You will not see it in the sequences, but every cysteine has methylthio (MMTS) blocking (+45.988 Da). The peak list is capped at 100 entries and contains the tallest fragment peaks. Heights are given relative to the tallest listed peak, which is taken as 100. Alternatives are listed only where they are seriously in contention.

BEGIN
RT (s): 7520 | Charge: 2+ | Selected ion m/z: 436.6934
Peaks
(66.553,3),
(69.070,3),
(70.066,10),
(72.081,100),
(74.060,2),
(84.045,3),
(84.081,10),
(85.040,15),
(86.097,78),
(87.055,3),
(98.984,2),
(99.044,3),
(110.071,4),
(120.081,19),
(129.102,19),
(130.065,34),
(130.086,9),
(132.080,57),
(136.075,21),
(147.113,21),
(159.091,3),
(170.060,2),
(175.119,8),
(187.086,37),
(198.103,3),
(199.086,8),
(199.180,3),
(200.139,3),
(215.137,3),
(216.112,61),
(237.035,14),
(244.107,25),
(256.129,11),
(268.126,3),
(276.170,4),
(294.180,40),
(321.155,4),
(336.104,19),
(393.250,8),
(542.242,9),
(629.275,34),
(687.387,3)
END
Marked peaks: 147.11 -> y1 +K | 294.18 -> y2 +F | 393.25 -> y3 +V | 542.24 -> y4 +C | 629.28 -> y5 +S | 244.11 -> b2 +GW | 129.10 -> y1-18 | 130.09 -> y1-17 | 276.17 -> y2-18 | 216.11 -> a2 | 237.04 -> internal SC | 336.10 -> internal SCV | 72.08 -> imm(V) | 84.08 -> imm(K-17) | 120.08 -> imm(F) | 159.09 -> imm(W)
Peptide candidates:
- GWSCVFK: 0.99
Modified residues: only the fixed ones
Elemental formula: C40H57N9O9S2
Error: +0.2 ppm
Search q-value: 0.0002

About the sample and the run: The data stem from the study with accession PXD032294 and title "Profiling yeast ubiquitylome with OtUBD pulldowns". In terms of species, the sample is from Saccharomyces cerevisiae. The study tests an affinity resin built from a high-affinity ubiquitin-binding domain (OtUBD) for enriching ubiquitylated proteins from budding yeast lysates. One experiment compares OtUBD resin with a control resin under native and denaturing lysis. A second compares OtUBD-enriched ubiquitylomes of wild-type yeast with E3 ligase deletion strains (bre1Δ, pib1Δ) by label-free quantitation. Recorded for this sample: material: whole cell lysate, affinity pulldown eluate; medium: YPD; time: mid-exponential phase. Proteolytic enzyme: trypsin. Data acquired on Q Exactive.